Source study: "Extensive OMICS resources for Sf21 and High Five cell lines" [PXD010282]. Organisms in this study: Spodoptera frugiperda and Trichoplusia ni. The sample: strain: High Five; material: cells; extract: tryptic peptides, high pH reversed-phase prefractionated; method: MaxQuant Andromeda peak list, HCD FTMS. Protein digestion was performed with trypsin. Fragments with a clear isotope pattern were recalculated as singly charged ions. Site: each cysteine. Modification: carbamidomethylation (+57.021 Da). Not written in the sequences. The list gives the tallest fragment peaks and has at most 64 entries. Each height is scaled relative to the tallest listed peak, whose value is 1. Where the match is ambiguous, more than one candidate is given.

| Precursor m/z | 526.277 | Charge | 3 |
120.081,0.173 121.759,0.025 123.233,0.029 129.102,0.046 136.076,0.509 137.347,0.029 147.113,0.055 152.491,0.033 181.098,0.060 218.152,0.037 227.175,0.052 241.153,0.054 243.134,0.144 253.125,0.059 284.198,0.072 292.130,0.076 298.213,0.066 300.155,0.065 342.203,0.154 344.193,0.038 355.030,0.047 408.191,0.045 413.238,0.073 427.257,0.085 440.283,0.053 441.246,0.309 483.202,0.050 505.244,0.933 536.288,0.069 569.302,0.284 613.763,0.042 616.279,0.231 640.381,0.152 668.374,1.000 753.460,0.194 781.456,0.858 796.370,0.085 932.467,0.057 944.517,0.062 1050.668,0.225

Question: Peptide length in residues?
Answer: A total of 14 residues.

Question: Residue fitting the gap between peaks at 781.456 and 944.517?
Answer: The match is tyrosine (Y): gap 163.061, residue mass 163.063.

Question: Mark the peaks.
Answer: 129.10 [y1-H2O] | 136.08 [imm(Y)] | 147.11 [y1] | 253.13 [y5 2+] | 292.13 [internal YQ] | 344.19 [y4-CH4SO] | 408.19 [y4] | 441.25 [y5-CH4SO] | 505.24 [y5] | 569.30 [b5] | 616.28 [y6-NH3] | 640.38 [a6] | 668.37 [b6] | 753.46 [a7] | 781.46 [b7] | 796.37 [y7] | 944.52 [b8]

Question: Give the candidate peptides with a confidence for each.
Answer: DRPSLVIYQPGM(+15.99)GK - 0.99

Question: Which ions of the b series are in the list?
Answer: b5, b6, b7 and b8.

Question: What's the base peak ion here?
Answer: It is b6 at m/z 668.374: the first 6 residues (DRPSLV), charge 1+.

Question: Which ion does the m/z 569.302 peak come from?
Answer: m/z 569.302 = b5; the first 5 residues (DRPSL), charge 1+.